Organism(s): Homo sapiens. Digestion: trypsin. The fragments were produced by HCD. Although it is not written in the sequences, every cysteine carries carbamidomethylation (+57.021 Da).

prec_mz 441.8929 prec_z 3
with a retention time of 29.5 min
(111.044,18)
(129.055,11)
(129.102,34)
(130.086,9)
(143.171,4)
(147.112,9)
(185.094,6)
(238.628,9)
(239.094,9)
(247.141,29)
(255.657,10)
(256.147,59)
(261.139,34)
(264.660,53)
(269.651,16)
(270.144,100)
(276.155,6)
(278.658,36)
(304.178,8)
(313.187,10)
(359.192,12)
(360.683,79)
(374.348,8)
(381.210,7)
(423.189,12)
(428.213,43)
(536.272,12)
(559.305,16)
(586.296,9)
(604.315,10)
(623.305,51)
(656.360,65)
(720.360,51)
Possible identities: {"KKESMPSLM(+15.99)EK": "99%"}
Matched intensity: 44% | Protein's organism: Homo sapiens | Precursor neutral mass: 1322.657 Da | Order not shown by the fragments: E3-M5
Fragment assignments:
  147.112 y1
  276.155 y2
  423.189 y3
  536.272 y4
  623.305 y5
  720.360 y6
  360.683 y6²⁺
  129.102 b2²⁺
  604.315 b5
  130.086 y1-NH3
  359.192 y3-CH4SO
  559.305 y5-CH4SO
  656.360 y6-CH4SO
  586.296 b5-H2O